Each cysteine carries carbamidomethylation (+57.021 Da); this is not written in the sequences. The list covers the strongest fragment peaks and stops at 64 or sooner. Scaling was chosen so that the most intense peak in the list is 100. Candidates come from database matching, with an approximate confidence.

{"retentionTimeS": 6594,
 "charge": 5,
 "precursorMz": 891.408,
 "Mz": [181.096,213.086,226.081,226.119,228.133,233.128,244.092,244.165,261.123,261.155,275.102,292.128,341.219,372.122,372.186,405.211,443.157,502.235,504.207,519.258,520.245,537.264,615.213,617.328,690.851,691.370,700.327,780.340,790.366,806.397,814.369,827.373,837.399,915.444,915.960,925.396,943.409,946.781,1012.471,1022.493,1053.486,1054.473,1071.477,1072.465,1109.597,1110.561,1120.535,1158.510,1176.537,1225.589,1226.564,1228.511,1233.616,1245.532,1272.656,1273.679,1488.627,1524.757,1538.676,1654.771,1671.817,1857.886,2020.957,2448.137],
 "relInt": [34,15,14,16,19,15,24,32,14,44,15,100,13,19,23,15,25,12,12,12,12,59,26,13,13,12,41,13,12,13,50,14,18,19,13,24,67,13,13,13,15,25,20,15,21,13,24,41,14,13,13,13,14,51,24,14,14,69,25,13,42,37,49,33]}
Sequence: YQINILHNLYHDFWYSKPDPYENQESSQENYFENK (secure, 99%)
Modifications: none; Molecular formula: C204H278N50O64; Cleavages seen: 18 of 34; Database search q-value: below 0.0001; Protein: Uncharacterized protein (g.25370, A0A1B6FE22); Precursor neutral mass: 4452.004 Da
Ion assignments:
| m/z | ion |
|---|---|
| 213.086 | int. PD |
| 226.081 | int. EN-H2O |
| 228.133 | int. IN |
| 233.128 | int. PY-CO |
| 244.092 | int. EN |
| 261.123 | int. PY |
| 261.155 | y2 |
| 275.102 | b2-NH3 |
| 292.128 | b2 |
| 341.219 | int. INI |
| 372.186 | y3-H2O |
| 405.211 | b3 |
| 502.235 | b4-NH3 |
| 504.207 | int. PYEN |
| 519.258 | b4 |
| 520.245 | y4-NH3 |
| 537.264 | y4 |
| 700.327 | y5 |
| 814.369 | y6 |
| 925.396 | y7-H2O |
| 943.409 | y7 |
| 1071.477 | y8 |
| 1109.597 | b9 |
| 1158.510 | y9 |
| 1228.511 | y10-NH3 |
| 1245.532 | y10 |
| 1272.656 | b10 |
| 1524.757 | b12 |
| 1654.771 | b13-NH3 |
| 1671.817 | b13 |
| 1857.886 | b14 |
| 2020.957 | b15 |
| 2448.137 | b19 |

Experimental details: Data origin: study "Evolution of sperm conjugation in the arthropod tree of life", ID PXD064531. Recorded for this sample: organism: Cuerna striata; material: spermatostyles (pooled from several males); extract: SDS-PAGE gel slice, in-gel tryptic digest; fraction: gel slice 2. Enzyme: trypsin. Spectra were acquired on Orbitrap Fusion Lumos.